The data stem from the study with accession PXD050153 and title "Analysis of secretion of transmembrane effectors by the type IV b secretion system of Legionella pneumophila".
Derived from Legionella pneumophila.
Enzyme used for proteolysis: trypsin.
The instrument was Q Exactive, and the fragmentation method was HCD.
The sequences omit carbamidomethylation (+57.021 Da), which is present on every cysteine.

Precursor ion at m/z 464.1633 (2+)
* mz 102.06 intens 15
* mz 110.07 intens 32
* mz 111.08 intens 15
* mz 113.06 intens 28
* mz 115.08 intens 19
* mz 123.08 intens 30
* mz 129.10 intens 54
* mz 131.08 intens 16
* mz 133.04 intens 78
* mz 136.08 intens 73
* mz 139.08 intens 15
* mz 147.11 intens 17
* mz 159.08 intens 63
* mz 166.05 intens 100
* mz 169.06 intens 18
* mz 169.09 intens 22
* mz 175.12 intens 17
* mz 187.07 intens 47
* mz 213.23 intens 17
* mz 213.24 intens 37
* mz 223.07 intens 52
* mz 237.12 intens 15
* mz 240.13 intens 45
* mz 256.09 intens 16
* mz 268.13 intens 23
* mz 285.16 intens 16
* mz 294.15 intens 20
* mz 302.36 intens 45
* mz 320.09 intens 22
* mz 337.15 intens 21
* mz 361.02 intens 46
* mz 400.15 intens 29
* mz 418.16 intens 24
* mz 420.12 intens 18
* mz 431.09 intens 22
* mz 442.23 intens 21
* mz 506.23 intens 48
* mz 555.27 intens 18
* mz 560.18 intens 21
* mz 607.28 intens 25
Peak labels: 166.05 = y1, 223.07 = y2, 187.07 = b2, 320.09 = y3-H2O, 418.16 = y5-CH4SO, 169.06 = b2-H2O, 268.13 = b3-H2O, 102.06 = a1, 159.08 = a2, 420.12 = int CGSD, 133.04 = Imm-C(cam)
Candidate peptides:
1. EGVCGSDGM[Oxidation] (0.60)
2. something else (0.40)